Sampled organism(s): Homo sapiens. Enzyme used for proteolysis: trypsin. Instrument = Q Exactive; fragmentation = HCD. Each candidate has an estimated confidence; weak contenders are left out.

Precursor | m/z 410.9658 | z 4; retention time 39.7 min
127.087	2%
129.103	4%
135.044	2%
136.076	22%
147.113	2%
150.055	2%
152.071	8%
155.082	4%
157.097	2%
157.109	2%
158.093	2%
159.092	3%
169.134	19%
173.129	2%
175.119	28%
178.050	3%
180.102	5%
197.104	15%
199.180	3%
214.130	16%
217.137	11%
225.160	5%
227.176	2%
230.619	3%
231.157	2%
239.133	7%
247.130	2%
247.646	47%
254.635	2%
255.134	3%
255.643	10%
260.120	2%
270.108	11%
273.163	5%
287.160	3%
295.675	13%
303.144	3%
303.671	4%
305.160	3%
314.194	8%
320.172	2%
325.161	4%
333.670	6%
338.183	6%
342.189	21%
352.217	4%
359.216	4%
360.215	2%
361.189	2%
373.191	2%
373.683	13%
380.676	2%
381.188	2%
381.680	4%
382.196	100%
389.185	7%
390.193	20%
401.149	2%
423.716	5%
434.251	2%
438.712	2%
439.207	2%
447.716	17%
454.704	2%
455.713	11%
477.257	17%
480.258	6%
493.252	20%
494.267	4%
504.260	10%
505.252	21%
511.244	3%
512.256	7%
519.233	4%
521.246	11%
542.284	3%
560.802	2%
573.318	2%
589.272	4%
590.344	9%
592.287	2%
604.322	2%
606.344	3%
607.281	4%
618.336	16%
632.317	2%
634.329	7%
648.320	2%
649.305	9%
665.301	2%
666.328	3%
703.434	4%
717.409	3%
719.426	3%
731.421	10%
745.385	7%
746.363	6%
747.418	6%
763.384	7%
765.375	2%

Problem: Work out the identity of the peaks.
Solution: 175.119 -> y1 +R, 247.646 -> y3^2 +YR, 305.160 -> y4^2 +D, 666.328 -> y5 +G, 333.670 -> y5^2, 763.384 -> y6 +P, 382.196 -> y6^2, 255.134 -> y6^3, 455.713 -> y7^2 +M[Oxidation], 512.256 -> y8^2 +L, 214.130 -> b2 +GR, 342.189 -> b3 +Q, 505.252 -> b4 +Y, 618.336 -> b5 +L, 731.421 -> b6 +L, 157.109 -> y1-H2O, 158.093 -> y1-NH3, 477.257 -> y3-NH3, 239.133 -> y3-NH3^2, 592.287 -> y4-NH3, 648.320 -> y5-H2O, 649.305 -> y5-NH3, 746.363 -> y6-NH3, 373.191 -> y6-H2O^2, 373.683 -> y6-NH3^2, 423.716 -> y7-CH4SO^2, 480.258 -> y8-CH4SO^2, 197.104 -> b2-NH3, 325.161 -> b3-NH3, 314.194 -> a3, 590.344 -> a5, 127.087 -> int. PG-CO, 155.082 -> int. PG, 199.180 -> int. LL-CO, 227.176 -> int. LL, 270.108 -> int. PGD, 320.172 -> int. YR, 589.272 -> int. PGDYR, 136.076 -> Y immonium

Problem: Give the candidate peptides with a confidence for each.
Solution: GRQYLLM[Oxidation]PGDYRR
ID confidence: 0.99

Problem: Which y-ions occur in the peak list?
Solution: y1, y3, y4, y5, y6, y7 and y8.

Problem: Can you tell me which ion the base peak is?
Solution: m/z 382.196 is labelled y6^2, which refers to the last 6 residues (PGDYRR), charge 2+.

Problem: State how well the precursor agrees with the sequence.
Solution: That is an error of +5.4 ppm, since the calculated m/z is 410.9636.

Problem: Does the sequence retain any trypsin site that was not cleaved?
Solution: The missed-cleavage count is 2, with no cut after R2 and R12.